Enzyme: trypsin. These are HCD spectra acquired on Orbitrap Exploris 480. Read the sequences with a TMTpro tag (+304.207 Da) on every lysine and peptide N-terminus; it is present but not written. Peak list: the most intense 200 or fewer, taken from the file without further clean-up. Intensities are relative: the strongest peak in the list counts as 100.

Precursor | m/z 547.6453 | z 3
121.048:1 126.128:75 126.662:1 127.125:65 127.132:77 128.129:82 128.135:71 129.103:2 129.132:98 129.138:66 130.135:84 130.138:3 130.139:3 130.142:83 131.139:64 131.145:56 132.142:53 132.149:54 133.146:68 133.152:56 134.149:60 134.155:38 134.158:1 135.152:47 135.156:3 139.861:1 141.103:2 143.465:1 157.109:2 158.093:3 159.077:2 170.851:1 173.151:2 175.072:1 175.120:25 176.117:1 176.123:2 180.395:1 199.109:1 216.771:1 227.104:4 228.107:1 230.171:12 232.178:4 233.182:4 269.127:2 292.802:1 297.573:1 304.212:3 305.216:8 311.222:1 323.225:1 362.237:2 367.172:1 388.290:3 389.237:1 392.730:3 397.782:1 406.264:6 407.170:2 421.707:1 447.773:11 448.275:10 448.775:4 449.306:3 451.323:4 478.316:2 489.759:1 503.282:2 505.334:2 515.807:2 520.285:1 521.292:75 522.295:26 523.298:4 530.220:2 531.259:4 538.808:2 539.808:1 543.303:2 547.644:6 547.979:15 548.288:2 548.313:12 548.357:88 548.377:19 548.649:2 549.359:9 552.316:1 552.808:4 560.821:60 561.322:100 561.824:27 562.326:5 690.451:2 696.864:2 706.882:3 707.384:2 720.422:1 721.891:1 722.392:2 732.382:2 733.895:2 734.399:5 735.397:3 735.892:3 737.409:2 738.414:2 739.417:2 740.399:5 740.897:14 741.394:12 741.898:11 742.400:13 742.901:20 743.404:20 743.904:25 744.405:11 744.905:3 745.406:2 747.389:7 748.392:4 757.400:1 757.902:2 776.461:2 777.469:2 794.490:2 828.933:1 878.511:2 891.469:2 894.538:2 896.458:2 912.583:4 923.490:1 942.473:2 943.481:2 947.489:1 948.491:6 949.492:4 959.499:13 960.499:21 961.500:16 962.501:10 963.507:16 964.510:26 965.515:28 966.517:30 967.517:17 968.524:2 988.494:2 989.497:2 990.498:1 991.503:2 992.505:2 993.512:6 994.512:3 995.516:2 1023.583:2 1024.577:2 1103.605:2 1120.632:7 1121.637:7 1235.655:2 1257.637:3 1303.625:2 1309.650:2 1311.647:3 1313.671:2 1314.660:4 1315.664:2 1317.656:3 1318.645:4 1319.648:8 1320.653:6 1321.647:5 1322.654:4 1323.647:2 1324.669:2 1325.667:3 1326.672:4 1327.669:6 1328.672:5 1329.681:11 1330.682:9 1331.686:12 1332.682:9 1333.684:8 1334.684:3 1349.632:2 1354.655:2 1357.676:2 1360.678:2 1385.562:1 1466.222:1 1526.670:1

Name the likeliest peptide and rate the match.
TDPETGKER, 0.99

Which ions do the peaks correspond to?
[(126.128, "reporter ion"), (127.125, "reporter ion"), (127.132, "reporter ion"), (128.129, "reporter ion"), (128.135, "reporter ion"), (129.132, "reporter ion"), (129.138, "reporter ion"), (130.135, "reporter ion"), (130.138, "reporter ion"), (130.139, "reporter ion"), (130.142, "reporter ion"), (131.139, "reporter ion"), (131.145, "reporter ion"), (132.142, "reporter ion"), (132.149, "reporter ion"), (133.146, "reporter ion"), (133.152, "reporter ion"), (134.149, "reporter ion"), (134.155, "reporter ion"), (134.158, "reporter ion"), (135.152, "reporter ion"), (135.156, "reporter ion"), (157.109, "y1-18"), (158.093, "y1-17"), (175.120, "y1"), (176.123, "y1 13C"), (305.216, "intact tag"), (406.264, "b1"), (447.773, "y5(2+)"), (448.275, "y5(2+) 13C"), (448.775, "y5(2+) 13C2"), (503.282, "b2-18"), (521.292, "b2"), (522.295, "b2 13C"), (523.298, "b2 13C2"), (547.644, "parent(3+)"), (560.821, "y7(2+)"), (720.422, "int(ETGK)"), (747.389, "b4"), (748.392, "b4 13C"), (776.461, "y4-17"), (777.469, "y4-17 13C"), (894.538, "y5"), (1023.583, "y6"), (1024.577, "y6 13C"), (1103.605, "y7-17"), (1120.632, "y7"), (1121.637, "y7 13C"), (1235.655, "y8")]